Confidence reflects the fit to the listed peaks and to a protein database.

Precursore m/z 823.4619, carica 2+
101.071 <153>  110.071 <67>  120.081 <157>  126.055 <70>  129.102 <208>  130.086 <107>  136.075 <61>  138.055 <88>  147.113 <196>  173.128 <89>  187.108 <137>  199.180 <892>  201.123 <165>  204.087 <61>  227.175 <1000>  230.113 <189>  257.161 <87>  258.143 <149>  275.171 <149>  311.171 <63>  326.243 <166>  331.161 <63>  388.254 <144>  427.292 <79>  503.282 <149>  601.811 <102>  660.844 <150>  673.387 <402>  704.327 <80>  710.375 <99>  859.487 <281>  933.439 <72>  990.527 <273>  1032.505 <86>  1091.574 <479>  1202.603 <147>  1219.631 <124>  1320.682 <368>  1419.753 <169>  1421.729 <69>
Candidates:
* LIVTQTMK[Carboxymethyl]GLDIQK, 0.75
Annotation: 227.175 b2, 199.180 a2, 1091.574 y9, 673.387 y6, 1320.682 y11, 859.487 y7, 990.527 y8, 129.102 y1-H2O, 147.113 y1, 230.113 int. TQ, 1419.753 y12, 326.243 b3, 201.123 int. VT, 101.071 immonium Q, 660.844 y11(2+), 503.282 y4, 275.171 y2, 258.143 y2-NH3, 1202.603 y10-NH3, 388.254 y3, 1219.631 y10, 130.086 y1-NH3, 601.811 y10-NH3(2+), 710.375 y12(2+), 173.128 int. VT-CO, 257.161 y2-H2O, 427.292 b4, 331.161 int. TQT

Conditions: Digestion enzyme: trypsin. Data were collected on Orbitrap Exploris 480.